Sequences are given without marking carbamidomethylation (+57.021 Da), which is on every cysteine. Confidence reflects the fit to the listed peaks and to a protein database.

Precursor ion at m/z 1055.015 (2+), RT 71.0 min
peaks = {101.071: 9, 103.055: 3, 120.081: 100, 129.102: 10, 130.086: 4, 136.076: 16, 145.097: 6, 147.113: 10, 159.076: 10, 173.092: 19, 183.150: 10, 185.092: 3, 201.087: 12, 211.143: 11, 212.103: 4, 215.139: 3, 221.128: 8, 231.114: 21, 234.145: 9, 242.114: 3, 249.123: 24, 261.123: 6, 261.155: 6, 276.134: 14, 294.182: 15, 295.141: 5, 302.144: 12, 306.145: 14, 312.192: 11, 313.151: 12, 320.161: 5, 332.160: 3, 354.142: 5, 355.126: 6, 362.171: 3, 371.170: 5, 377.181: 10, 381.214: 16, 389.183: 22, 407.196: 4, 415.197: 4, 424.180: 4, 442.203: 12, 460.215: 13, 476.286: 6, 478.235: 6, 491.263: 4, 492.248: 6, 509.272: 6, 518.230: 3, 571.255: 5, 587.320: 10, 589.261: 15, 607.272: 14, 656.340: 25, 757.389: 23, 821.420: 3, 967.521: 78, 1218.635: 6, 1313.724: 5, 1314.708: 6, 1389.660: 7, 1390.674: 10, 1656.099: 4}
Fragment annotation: 147.113 -> y1, 234.145 -> y2, 381.214 -> y3, 509.272 -> y4, 656.340 -> y5, 757.389 -> y6, 967.521 -> y8, 1389.660 -> y12, 159.076 -> b2, 306.145 -> b3, 407.196 -> b4, 478.235 -> b5, 607.272 -> b6, 129.102 -> y1-H2O, 130.086 -> y1-NH3, 491.263 -> y4-H2O, 492.248 -> y4-NH3, 389.183 -> b4-H2O, 460.215 -> b5-H2O, 589.261 -> b6-H2O, 145.097 -> internal-TA-CO, 173.092 -> internal-TA, 183.150 -> internal-PL-CO, 201.087 -> internal-AE, 211.143 -> internal-PL, 215.139 -> internal-LT, 221.128 -> internal-FT-CO, 231.114 -> internal-FT-H2O, 249.123 -> internal-FT, 261.123 -> internal-YP, 276.134 -> internal-FQ, 294.182 -> internal-PLT-H2O, 312.192 -> internal-PLT, 320.161 -> internal-AFT, 377.181 -> internal-TFQ, 587.320 -> internal-PLTFQ, 101.071 -> Q immonium, 120.081 -> F immonium, 136.076 -> Y immonium, 1390.674 -> y12 isotope
Peptide call: SAFTAEIGDSYPLTFQFSK [99%]
Elemental formula: C98H141N21O31
Share of listed intensity explained: 83%
Bonds covered: 13 of 18
Source protein: Lipoprotein (FUT82_03745, A0A0B7H1G7)
Location: 44-62

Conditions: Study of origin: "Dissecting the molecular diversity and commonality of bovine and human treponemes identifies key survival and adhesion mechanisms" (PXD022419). Sample details: material: cell pellet. Proteolysis: trypsin. The peptides were measured on Q Exactive.